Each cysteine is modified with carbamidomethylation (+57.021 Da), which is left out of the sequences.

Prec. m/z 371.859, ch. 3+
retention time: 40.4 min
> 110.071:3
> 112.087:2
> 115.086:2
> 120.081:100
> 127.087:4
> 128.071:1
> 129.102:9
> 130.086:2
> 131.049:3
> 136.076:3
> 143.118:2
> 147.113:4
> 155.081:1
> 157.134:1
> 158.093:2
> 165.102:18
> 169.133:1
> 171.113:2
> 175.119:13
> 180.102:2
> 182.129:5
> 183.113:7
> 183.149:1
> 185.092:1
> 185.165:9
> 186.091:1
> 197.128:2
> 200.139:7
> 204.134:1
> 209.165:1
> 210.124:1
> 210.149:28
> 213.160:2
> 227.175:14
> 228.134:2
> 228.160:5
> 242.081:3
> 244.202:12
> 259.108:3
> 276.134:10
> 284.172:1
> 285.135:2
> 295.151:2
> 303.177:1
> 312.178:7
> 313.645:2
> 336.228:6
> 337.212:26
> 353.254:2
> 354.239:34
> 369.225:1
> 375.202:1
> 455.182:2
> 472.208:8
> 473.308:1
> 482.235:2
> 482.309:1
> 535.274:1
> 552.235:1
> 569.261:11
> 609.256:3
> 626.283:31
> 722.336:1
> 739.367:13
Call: FQVLGPCHR
Match probability: 99%
Modified residues: only the fixed ones
Monoisotopic mass: 1112.5549 Da
Explained intensity: 55%
Source protein: Molybdenum cofactor sulfurase (MOCOS, Q96EN8)
Residues the ladder does not order: F1-Q2
Fragment annotation: Imm-F at 120.081, y5 at 626.283, y1 at 175.119, y6 at 739.367, y4 at 569.261, b2 at 276.134, int(VL-CO) at 185.165, y3 at 472.208, int(QV-CO) at 200.139, y2 at 312.178, int(GP-CO) at 127.087, y5-NH3 at 609.256, b2-NH3 at 259.108, Imm-H at 110.071, y5^2 at 313.645, int(LG) at 171.113, int(VL) at 213.160, y1-NH3 at 158.093, int(LG-CO) at 143.118, y2-NH3 at 295.151, int(QV) at 228.134, y4^2 at 285.135, y3-NH3 at 455.182, Imm-R-NH3 at 112.087, b3 at 375.202, y6-NH3 at 722.336, y4-NH3 at 552.235, int(GP) at 155.081

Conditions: The specimen is from Homo sapiens. Recorded for this sample: clinical group: histologically normal; time: adult; material: liver; extract: basic reversed-phase peptide fractionation; method: basic reversed-phase fractionation, LTQ Orbitrap Elite; fraction: 20. The sample was digested using trypsin. Fragmentation was done with HCD.